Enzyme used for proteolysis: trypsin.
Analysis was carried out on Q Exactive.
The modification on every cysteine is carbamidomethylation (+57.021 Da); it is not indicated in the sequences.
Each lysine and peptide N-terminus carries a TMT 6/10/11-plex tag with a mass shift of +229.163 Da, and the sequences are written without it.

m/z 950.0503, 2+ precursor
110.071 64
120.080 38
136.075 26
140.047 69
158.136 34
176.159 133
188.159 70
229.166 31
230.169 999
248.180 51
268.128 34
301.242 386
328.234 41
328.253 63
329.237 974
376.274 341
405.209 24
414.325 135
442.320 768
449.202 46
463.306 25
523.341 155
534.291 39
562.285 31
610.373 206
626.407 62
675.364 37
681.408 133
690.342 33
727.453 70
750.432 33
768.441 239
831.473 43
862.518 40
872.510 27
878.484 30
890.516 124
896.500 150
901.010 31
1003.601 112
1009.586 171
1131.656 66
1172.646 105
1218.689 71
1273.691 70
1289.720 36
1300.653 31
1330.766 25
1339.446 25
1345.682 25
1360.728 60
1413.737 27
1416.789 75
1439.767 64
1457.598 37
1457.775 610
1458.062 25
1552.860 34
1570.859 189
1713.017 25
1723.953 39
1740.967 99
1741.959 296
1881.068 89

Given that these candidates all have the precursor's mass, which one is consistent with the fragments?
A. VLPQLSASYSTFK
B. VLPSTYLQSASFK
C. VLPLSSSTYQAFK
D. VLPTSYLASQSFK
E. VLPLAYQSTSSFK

Option B: VLPSTYLQSASFK.

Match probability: 99%
Fragment assignments: 230.169: whole tag, 329.237: b1, 442.320: b2, 1457.775: y11, 301.242: a1, 376.274: y1, 768.441: y5, 610.373: y3, 1570.859: y12, 1009.586: y7, 523.341: y2, 896.500: y6, 414.325: a2, 681.408: y4, 890.516: b6, 1003.601: b7, 1172.646: y8, 1218.689: b9, 1273.691: y9, 727.453: b5, 1131.656: b8, 1439.767: y11-H2O, 626.407: b4, 1360.728: y10, 449.202: internal-PSTY, 862.518: a6, 120.080: imm F, 1289.720: b10, 1552.860: y12-H2O, 750.432: y5-H2O, 690.342: internal-PSTYLQ, 562.285: internal-PSTYL, 878.484: y6-H2O, 872.510: b6-H2O, 136.075: imm Y, 405.209: internal-YLQ